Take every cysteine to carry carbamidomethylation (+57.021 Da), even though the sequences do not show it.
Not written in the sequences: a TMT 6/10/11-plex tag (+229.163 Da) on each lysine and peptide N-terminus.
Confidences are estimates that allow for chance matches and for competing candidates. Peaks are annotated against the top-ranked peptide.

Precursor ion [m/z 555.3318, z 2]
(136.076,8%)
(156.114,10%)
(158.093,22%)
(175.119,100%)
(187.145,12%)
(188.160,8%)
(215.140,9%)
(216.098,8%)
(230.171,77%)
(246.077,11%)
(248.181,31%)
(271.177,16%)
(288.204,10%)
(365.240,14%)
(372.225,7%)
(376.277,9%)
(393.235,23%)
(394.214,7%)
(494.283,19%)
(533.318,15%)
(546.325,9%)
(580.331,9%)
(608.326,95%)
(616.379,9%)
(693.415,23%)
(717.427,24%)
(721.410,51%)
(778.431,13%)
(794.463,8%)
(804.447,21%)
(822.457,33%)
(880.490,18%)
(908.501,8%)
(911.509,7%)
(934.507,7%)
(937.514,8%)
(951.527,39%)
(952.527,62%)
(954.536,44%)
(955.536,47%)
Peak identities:
175.119  y1 +R
288.204  y2 +L
616.379  y5 +NLT
717.427  y6 +T
393.235  b1 +Y
494.283  b2 +T
608.326  b3 +N
721.410  b4 +L
822.457  b5 +T
158.093  y1-NH3
271.177  y2-NH3
372.225  y3-NH3
804.447  b5-H2O
365.240  a1
580.331  a3
693.415  a4
794.463  a5
546.325  prec-H2O²⁺
187.145  int. LT-CO
215.140  int. LT
216.098  int. TN
136.076  immonium Y
230.171  whole tag
Possible sequences:
  YTNLTLR | 99%
Modifications: only the fixed ones
Formula: C47[13C]4H85N12[15N]O14
Theoretical neutral mass: 1108.6443 Da
Mass error: +4.2 ppm
Intensity explained: 64%
Bond coverage: 6 of 6
Protein's organism: Mus musculus
Order taken from the database: none

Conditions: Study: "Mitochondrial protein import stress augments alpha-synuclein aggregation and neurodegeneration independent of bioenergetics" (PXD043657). Sample origin: Mus musculus. Experimental condition: material: spinal cord, Triton X-100 insoluble fraction; extract: 0.5% Triton X-100 insoluble fraction. Enzymatic digestion was performed using trypsin. The data come from Orbitrap Fusion Lumos.